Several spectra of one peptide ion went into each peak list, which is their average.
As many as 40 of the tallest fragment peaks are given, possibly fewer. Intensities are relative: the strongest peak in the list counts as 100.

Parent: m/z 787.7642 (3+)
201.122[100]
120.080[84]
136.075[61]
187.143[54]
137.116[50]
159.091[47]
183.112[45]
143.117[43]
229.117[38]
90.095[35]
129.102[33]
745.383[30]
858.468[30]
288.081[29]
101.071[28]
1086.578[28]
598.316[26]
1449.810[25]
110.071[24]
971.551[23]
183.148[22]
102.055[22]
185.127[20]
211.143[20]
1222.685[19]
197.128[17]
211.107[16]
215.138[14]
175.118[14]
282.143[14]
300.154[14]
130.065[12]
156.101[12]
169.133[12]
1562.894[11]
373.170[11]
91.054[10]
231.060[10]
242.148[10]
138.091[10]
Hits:
1. EVAVDDGILGGLK[+8.0142]DILFGTTGPR[+10.0083] | 0.99
Modified residues: a heavy SILAC label on K13 and a heavy SILAC label on R23 | Explained intensity: 48% | Organism: Escherichia coli | Residues whose order the peaks leave open: E1-V2, V4-I8, G10-L12, G18-P22
Peak assignments:
  102.055 a1
  120.080 imm F
  185.127 y1
  201.122 a2
  211.107 b2-H2O
  229.117 b2
  231.060 internal DD
  282.143 b3-H2O
  288.081 internal DDG
  300.154 b3
  598.316 y6
  745.383 y7
  858.468 y8
  971.551 y9
  1086.578 y10
  1222.685 y11
  1449.810 y14
  1562.894 y15

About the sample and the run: organism=Escherichia coli. Spectra were acquired by HCD fragmentation.